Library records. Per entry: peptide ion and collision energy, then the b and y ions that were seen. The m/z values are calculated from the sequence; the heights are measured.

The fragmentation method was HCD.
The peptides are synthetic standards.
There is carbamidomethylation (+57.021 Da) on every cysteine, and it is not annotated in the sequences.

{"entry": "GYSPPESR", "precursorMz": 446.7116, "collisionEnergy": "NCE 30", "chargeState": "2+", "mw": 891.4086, "mz_array": [175.119,221.092,244.627,262.151,293.153,308.124,336.669,391.194,488.246,585.299,672.331], "intensity_array": [4.00,31.01,13.00,18.01,85.99,9.00,5.00,8.00,100.00,66.02,56.98], "label": ["y1","b2","y4++","y2","y5++","b3","y6++","y3","y4","y5","y6"]}

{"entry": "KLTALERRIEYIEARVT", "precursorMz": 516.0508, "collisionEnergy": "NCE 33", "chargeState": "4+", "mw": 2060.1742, "mz_array": [120.066,242.186,446.272,469.269,496.296,573.656,575.315,607.339,625.349,645.034,688.399,851.462], "intensity_array": [3.00,2.00,5.00,6.00,3.00,5.00,5.00,50.00,2.00,100.00,2.00,3.00], "label": ["y1","b2","y4","y11+++","b12+++","y14+++","y5","y15+++","y10++","y16+++","y6","y7"]}

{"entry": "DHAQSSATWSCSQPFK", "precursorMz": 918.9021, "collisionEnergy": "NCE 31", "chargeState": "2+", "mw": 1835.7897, "mz_array": [147.113,253.093,294.181,324.130,391.234,452.189,519.293,539.221,606.325,626.253,697.290,766.355,798.338,853.387,861.389,984.417,1039.467,1140.514,1211.551,1298.583,1385.615,1446.570,1513.674,1584.711], "intensity_array": [7.00,100.00,6.00,47.00,43.99,20.00,2.00,9.00,6.00,5.00,4.00,7.00,7.00,16.00,5.00,5.00,10.00,13.00,7.00,10.00,16.00,4.00,7.00,11.00], "label": ["y1","b2","y2","b3","y3","b4","y4","b5","y5","b6","b7","y6","b8","y7","y15++","b9","y8","y9","y10","y11","y12","b13","y13","y14"]}